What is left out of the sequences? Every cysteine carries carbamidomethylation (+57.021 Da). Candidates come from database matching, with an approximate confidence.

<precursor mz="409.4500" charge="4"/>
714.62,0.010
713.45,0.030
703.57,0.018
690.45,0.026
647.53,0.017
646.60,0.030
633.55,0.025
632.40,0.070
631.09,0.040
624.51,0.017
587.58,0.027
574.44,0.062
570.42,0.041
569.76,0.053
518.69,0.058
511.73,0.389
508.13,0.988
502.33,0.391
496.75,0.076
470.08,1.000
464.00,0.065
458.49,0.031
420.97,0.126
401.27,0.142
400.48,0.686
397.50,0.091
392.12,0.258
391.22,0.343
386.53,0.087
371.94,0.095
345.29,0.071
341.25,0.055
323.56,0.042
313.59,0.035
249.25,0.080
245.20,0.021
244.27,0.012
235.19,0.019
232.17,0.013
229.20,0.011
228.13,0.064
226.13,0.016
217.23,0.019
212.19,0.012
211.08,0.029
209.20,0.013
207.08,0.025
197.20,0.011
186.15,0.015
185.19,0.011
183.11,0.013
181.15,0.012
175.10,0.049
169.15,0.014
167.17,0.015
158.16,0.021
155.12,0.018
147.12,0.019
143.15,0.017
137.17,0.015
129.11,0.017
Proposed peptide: LNFSHGSHEEHKGR (near certain, 99%)
PTMs: none
Chemical formula: C69H103N25O22
Calculated monoisotopic mass: 1633.7710 Da
Matched intensity: 43%
Protein match: Pyruvate kinase (pyk, Q99TG5)
Protein's organism: Staphylococcus aureus
Order taken from the database: S4-H5, G6-S7, H8-E10, H11-G13
What each peak is:
714.62,0.010 ?
713.45,0.030 ?
703.57,0.018 ?
690.45,0.026 ?
647.53,0.017 ?
646.60,0.030 ?
633.55,0.025 ?
632.40,0.070 ?
631.09,0.040 y11++
624.51,0.017 ?
587.58,0.027 ?
574.44,0.062 ?
570.42,0.041 ?
569.76,0.053 b10++
518.69,0.058 y9++
511.73,0.389 ?
508.13,0.988 y13+++
502.33,0.391 ?
496.75,0.076 ?
470.08,1.000 y12+++
464.00,0.065 ?
458.49,0.031 ?
420.97,0.126 y11+++
401.27,0.142 ?
400.48,0.686 ?
397.50,0.091 ?
392.12,0.258 ?
391.22,0.343 ?
386.53,0.087 ?
371.94,0.095 b7++
345.29,0.071 ?
341.25,0.055 ?
323.56,0.042 ?
313.59,0.035 ?
249.25,0.080 y4++
245.20,0.021 ?
244.27,0.012 ?
235.19,0.019 ?
232.17,0.013 ?
229.20,0.011 ?
228.13,0.064 b2+
226.13,0.016 ?
217.23,0.019 ?
212.19,0.012 ?
211.08,0.029 b2-NH3+
209.20,0.013 ?
207.08,0.025 ?
197.20,0.011 ?
186.15,0.015 ?
185.19,0.011 ?
183.11,0.013 ?
181.15,0.012 ?
175.10,0.049 y1+
169.15,0.014 ?
167.17,0.015 ?
158.16,0.021 y1-NH3+
155.12,0.018 ?
147.12,0.019 ?
143.15,0.017 ?
137.17,0.015 ?
129.11,0.017 ?

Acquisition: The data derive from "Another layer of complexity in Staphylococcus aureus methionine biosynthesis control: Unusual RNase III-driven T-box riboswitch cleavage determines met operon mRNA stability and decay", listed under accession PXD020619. Species sampled: Staphylococcus aureus subsp. aureus str. Newman. Sample details: strain: Newman; material: cells; medium: chemically defined medium without methionine; treatment: methionine addition after methionine deprivation; dose: 10 mM methionine. Digestion of the proteins employed trypsin. Fragments were measured at unit resolution, so match them within 0.5 m/z.